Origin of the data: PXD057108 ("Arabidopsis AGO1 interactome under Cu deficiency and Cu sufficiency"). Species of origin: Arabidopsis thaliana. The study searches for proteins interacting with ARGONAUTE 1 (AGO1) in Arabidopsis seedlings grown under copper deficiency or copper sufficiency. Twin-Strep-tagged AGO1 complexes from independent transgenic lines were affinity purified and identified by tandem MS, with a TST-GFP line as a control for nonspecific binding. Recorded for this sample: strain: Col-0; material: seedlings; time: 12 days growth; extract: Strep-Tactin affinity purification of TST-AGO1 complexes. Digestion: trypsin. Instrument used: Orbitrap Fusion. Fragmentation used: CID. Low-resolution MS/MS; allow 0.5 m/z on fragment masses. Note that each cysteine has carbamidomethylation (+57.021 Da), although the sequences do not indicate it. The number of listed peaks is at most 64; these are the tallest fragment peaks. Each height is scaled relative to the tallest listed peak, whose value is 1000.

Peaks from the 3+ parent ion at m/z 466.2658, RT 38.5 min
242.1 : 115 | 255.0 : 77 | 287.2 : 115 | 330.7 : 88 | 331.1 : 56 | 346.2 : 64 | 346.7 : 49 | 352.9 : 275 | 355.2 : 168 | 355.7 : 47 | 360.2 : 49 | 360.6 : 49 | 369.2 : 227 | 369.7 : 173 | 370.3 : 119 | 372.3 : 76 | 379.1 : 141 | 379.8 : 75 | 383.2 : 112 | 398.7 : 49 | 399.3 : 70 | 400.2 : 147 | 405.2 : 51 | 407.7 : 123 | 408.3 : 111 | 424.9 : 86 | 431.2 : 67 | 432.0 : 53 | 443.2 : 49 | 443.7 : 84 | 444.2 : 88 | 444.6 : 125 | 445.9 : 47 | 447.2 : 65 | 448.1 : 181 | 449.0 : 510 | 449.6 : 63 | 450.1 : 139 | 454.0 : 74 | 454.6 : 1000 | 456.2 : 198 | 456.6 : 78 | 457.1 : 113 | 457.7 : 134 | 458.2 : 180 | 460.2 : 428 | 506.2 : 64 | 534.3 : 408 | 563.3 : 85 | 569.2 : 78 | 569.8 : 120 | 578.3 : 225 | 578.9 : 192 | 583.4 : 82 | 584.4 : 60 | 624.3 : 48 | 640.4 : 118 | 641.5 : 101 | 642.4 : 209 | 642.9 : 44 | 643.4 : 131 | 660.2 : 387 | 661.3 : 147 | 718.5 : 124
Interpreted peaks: 405.2 (y3) | 506.2 (y4) | 563.3 (y5) | 660.2 (y6) | 330.7 (y6(2+)) | 379.1 (y7(2+)) | 407.7 (y8(2+)) | 578.3 (y11(2+)) | 642.4 (y12(2+)) | 242.1 (b2) | 355.2 (b3) | 583.4 (b5) | 640.4 (b6) | 369.2 (b7(2+)) | 460.2 (prec-18(3+)) | 661.3 (y6 13C)
Best candidate: IKILDGPPGTTER
Assignment confidence: near certain
Not ruled out: none
Formula: C61H105N17O20
Bond coverage: 9 of 12
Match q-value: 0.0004
Precursor neutral mass: 1395.776 Da
Residues the ladder does not order: L4-D5, T11-R13